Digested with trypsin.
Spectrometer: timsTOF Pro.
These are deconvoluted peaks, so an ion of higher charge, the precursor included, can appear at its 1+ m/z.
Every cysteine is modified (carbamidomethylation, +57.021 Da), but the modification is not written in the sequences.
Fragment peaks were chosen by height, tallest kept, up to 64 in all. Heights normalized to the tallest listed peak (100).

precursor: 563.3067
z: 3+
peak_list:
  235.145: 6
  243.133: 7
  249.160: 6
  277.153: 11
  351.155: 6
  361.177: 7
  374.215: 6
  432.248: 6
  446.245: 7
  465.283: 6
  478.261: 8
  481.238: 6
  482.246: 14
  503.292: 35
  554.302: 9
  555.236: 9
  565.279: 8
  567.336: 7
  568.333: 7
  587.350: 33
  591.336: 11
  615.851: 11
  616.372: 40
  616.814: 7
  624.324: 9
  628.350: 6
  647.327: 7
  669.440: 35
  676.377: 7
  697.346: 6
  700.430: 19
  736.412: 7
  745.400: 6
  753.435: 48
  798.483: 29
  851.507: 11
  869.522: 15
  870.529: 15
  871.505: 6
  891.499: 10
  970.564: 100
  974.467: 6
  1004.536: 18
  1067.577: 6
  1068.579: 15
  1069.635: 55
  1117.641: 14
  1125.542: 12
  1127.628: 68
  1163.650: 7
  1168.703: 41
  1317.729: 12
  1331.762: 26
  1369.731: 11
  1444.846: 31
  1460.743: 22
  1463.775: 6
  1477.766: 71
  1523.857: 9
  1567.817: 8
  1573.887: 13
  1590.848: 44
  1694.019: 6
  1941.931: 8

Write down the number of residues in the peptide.
15 residues.

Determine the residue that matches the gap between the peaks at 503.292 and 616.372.
Taking the difference yields 113.080, in agreement with leucine or isoleucine (L/I), residue mass 113.084.

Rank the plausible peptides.
PLCSLINHHLSGLAR
Reliability: almost certain
Alternatives: none

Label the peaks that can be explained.
1477.77: y13, 753.44: y7, 1590.85: y14, 616.37: y6, 503.29: y5, 1460.74: y13-NH3, 1004.54: y9, 1317.73: y12, 615.85: y11²⁺, 736.41: y7-NH3

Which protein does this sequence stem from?
Phosducin-like protein 3 (Pdcl3, Q8BVF2), residues 126 to 140.